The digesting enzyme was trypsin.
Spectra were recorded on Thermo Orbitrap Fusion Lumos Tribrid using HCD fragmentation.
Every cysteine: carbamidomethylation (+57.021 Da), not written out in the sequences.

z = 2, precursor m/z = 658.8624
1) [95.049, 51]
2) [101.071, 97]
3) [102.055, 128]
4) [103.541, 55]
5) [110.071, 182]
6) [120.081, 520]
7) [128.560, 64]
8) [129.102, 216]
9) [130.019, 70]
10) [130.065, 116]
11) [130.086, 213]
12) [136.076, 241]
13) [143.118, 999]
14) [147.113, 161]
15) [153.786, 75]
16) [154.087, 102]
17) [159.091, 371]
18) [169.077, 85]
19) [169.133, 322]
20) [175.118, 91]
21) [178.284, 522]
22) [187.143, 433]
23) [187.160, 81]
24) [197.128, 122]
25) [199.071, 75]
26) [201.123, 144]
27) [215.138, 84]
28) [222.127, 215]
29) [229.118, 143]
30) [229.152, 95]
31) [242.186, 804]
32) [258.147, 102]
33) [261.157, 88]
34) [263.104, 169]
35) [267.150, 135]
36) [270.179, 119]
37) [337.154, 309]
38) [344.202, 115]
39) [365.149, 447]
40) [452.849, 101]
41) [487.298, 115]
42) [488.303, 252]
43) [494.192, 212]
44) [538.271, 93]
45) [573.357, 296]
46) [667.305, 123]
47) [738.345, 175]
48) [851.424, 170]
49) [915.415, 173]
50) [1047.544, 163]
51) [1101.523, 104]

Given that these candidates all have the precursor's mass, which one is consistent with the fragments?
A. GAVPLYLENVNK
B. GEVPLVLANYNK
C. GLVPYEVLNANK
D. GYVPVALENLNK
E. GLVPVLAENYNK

Candidate E, GLVPVLAENYNK. Compare the matched b and y ions: 2 for A, 3 for B, 4 for C, 2 for D and 8 for E.

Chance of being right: 0.99
Fragment matches: 143.12 [a2], 242.19 [a3], 136.08 [immonium Y], 129.10 [y1-H2O], 130.09 [y1-NH3], 738.35 [y6], 851.42 [y7], 1047.54 [y9], 147.11 [y1], 102.06 [immonium E], 667.31 [y5], 270.18 [b3], 538.27 [y4], 261.16 [y2]